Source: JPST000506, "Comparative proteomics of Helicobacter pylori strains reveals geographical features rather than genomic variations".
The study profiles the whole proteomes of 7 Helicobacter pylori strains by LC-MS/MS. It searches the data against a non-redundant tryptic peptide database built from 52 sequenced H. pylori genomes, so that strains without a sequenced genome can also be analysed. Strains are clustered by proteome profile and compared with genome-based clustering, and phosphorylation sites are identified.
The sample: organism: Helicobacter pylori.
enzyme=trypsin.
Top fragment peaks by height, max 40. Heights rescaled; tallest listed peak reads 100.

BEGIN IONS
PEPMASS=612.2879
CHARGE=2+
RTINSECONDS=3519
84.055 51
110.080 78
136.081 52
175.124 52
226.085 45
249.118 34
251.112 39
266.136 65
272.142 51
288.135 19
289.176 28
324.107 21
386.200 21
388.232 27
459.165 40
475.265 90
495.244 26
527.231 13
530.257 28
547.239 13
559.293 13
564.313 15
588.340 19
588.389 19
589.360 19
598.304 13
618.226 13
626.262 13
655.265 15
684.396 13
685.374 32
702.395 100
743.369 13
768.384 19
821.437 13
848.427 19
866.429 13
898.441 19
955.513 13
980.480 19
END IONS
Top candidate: ENDYNLSVNR 0.99
Elemental formula: C50H78N16O20
Calculated mass: 1222.5578 Da
Stretches of unproven order: E1-N2, D3-Y4, V8-R10
Assignments: 388.232 is y3 | 475.265 is y4 | 588.340 is y5 | 702.395 is y6 | 980.480 is y8 | 685.374 is y6-NH3 | 848.427 is y7-NH3 | 226.085 is b2-H2O | 618.226 is b5-H2O